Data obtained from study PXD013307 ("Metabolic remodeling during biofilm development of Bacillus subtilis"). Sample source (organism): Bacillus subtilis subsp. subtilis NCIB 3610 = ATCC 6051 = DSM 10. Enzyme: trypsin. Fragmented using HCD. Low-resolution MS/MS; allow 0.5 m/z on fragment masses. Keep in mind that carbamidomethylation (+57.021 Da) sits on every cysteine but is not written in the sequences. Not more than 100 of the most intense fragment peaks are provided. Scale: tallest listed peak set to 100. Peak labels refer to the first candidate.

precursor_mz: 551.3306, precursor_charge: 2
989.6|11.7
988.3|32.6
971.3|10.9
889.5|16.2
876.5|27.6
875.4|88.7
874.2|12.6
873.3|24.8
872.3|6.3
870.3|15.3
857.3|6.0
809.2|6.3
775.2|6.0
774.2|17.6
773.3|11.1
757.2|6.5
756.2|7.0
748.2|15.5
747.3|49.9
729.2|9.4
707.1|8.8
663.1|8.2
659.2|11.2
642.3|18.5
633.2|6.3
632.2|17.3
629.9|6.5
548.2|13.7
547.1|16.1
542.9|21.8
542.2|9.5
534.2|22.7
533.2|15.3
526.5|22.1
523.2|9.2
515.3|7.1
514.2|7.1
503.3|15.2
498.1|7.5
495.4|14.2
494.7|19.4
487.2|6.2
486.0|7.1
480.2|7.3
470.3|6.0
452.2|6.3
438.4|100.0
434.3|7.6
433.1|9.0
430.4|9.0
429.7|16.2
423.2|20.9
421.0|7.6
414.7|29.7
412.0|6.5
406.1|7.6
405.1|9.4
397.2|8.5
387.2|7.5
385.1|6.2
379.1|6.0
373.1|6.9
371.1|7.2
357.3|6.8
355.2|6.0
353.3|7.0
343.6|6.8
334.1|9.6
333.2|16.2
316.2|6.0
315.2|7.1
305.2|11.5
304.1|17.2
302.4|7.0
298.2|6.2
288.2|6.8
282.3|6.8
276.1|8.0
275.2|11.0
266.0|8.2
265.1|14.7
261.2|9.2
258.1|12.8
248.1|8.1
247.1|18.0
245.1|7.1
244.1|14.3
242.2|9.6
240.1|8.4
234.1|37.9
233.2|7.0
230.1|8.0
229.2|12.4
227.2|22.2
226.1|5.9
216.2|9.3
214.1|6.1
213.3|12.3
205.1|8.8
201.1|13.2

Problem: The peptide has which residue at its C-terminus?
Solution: Lysine (K).

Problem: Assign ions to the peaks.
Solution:
234.1	y2 +SK
333.2	y3 +V
503.3	y5 +GL
632.2	y6 +E
747.3	y7 +D
875.4	y8 +K
438.4	y8 2+
988.3	y9 +I
494.7	y9 2+
227.2	b2 +II
355.2	b3 +K
470.3	b4 +D
315.2	y3-H2O
857.3	y8-H2O
452.2	b4-H2O
542.2	p-H2O 2+
633.2	y6 isotope
748.2	y7 isotope
876.5	y8 isotope

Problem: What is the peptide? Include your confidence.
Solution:
1) IIKDEGLVSK	almost certain, 99%